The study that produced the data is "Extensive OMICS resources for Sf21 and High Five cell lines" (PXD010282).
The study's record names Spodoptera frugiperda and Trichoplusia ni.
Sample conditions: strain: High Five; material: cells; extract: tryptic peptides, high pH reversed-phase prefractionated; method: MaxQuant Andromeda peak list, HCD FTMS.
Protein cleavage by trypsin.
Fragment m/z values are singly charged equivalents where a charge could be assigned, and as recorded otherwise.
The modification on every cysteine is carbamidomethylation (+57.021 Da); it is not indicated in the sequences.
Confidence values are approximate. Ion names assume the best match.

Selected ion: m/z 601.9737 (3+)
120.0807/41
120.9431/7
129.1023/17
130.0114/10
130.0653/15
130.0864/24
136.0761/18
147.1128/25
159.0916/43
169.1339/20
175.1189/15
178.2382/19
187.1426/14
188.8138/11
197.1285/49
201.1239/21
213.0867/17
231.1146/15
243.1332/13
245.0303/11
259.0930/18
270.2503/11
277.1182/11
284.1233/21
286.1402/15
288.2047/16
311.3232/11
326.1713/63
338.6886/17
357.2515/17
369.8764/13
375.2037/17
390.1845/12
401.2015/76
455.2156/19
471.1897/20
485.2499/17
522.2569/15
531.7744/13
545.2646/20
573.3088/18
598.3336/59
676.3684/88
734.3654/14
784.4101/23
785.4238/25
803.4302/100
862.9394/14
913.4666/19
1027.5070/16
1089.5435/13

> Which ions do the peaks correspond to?
y_1 at 147.1128; y_6 at 676.3684; y_6^2+ at 338.6886; b_4 at 485.2499; b_5 at 598.3336; b_6 at 784.4101; b_7 at 913.4666; b_8 at 1027.5070; y_1-H2O at 129.1023; y_1-NH3 at 130.0864; internal TPS at 286.1402; imm(W) at 159.0916

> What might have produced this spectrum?
* NDRVIWENTPSTMIK | firm

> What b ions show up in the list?
b4, b5, b6, b7 and b8.